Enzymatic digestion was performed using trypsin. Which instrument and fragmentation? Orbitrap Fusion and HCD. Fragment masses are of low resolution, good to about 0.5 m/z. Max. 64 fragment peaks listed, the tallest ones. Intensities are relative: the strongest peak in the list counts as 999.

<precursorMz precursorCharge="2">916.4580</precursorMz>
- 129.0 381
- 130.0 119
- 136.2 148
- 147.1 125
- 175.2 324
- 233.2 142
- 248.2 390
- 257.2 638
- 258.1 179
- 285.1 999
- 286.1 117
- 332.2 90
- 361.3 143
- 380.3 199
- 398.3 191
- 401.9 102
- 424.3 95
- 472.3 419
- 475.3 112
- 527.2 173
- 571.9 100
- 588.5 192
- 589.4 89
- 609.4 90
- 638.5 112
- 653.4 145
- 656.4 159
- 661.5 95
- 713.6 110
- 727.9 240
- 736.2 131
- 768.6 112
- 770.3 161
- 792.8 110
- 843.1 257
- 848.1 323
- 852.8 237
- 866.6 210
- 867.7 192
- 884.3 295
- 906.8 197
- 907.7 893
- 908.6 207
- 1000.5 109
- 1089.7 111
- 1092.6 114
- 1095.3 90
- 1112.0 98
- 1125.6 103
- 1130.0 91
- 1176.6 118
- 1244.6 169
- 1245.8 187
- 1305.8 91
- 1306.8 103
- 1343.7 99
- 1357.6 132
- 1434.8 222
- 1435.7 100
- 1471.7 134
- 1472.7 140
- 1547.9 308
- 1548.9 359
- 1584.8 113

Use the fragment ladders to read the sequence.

Given a precursor m/z of 916.4580 and a charge of 2+, the neutral mass equals 1830.901 Da.

For the y series, read from the C-terminus and start from water plus a proton (19.018):
y1 147.1: +128.1 = K/Q
y2 248.2: +101.1 = T
y3 361.3: +113.1 = L/I
y4 475.3: +114.0 = N
y5 588.5: +113.2 = L/I
y? 1089.7: +501.2 = an open gap
y? 1176.6: +86.9 = S
y? 1305.8: +129.2 = E
y? 1434.8: +129.0 = E
y? 1547.9: +113.1 = L/I
What is left from the last y ion to MH+: 284.0 = a mass that would fit F + H, or H + M(+15.99), or K/Q + R

The b-ion series, read from the N-terminus, with a start of 1.007 (one proton):
b2 285.1: +284.1 = a mass that would fit F + H, or H + M(+15.99), or K/Q + R
b3 398.3: +113.2 = L/I
b4 527.2: +128.9 = E
b5 656.4: +129.2 = E
b? 1000.5: +344.1 = an open gap
b? 1244.6: +244.1 = a mass that would fit D + E, or F + P, or L/I + M, or M(+15.99) + P
b? 1357.6: +113.0 = L/I
b? 1471.7: +114.1 = N
b? 1584.8: +113.1 = L/I
Spacing between the final b ion and MH+ minus water: 229.1 = a mass that would fit D + N, or K/Q + T

Across the two ladders, b 1000.5 to the complement of y 1089.7: 257.3 = a mass that would fit A + W, or E + K/Q, or R + T

Reading, N- to C-terminus: <284.1>LEES<257.3><244.1>LNLT(K/Q) (unresolved stretches are given as masses). Read L as L or I.

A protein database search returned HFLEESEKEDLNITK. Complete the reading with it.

The gap of 284.1 is HF, calculated 284.127.
The gap of 257.3 is EK, calculated 257.138.
The gap of 244.1 is ED, calculated 244.070.
Its calculated mass is 1830.900 Da, and the precursor gives 1830.901.

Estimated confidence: 99%
Explained peaks:
  129.0 y1-H2O
  147.1 y1
  248.2 y2
  257.2 a2
  285.1 b2
  361.3 y3
  380.3 b3-H2O
  398.3 b3
  475.3 y4
  527.2 b4
  588.5 y5
  589.4 y5 iso1
  638.5 b5-H2O
  653.4 y11++
  656.4 b5
  848.1 y14++
  907.7 prec-H2O++
  1000.5 b8
  1089.7 y9
  1176.6 y10
  1244.6 b10
  1305.8 y11
  1357.6 b11
  1434.8 y12
  1435.7 y12 iso1
  1471.7 b12
  1472.7 b12 iso1
  1547.9 y13
  1548.9 y13 iso1
  1584.8 b13